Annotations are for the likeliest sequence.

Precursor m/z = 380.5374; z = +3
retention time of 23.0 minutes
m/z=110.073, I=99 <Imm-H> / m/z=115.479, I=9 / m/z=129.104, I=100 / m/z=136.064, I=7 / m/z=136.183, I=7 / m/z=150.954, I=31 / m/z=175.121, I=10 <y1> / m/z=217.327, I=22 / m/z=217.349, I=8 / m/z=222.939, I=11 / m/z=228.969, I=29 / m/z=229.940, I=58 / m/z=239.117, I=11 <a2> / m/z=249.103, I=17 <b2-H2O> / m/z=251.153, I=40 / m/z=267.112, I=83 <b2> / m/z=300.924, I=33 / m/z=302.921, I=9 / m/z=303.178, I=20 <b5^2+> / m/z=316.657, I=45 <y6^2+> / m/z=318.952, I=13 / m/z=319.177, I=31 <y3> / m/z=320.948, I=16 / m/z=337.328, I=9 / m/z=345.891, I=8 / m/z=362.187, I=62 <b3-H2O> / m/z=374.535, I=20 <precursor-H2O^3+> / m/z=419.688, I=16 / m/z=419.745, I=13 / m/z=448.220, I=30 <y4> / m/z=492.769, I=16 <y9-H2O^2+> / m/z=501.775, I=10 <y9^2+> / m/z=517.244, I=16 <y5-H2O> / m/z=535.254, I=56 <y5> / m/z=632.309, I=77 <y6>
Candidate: HELKPSEGSR
Confidence in the match: 0.99
Other contenders: none in contention
Theoretical neutral mass: 1138.5731 Da | Mass error: +15.1 ppm | Share of listed intensity explained: 58% | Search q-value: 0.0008 | Protein match: Large ribosomal subunit protein uL15 (rplO, A0A1D2LJQ8) | Species: Brochothrix thermosphacta | Precursor neutral mass: 1138.590 Da | Cleavage: one end was not made by the enzyme | Order not shown by the fragments: L3-K4, G8-S9

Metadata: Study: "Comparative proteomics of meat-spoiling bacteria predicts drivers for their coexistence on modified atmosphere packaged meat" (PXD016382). The peptides come from proteins digested with trypsin. Instrument = Q Exactive HF-X; fragmentation = HCD.